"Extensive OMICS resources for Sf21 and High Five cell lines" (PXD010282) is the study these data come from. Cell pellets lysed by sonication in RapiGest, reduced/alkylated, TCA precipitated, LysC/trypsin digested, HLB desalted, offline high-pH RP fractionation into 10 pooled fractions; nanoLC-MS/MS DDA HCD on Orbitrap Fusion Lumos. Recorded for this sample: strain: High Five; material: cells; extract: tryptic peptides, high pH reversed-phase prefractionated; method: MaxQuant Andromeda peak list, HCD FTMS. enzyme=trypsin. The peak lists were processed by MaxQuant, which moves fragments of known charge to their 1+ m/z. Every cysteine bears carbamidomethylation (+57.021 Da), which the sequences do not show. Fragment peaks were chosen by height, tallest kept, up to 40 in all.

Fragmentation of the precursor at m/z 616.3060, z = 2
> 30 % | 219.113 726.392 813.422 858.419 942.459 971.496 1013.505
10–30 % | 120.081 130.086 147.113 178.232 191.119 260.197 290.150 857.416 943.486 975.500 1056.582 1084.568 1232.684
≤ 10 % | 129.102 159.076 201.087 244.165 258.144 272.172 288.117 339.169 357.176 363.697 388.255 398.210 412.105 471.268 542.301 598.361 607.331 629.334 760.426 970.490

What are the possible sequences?
FAAESPSAGAAPR - 99%

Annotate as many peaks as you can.
726.392: y8, 813.422: y9, 1013.505: y11, 219.113: b2, 942.459: y10, 191.119: a2, 120.081: immonium F, 290.150: b3, 471.268: y5, 363.697: y8 2+, 201.087: AE internal, 398.210: y9-H2O 2+, 629.334: y7, 542.301: y6, 272.172: y2, 288.117: AES internal, 159.076: SA internal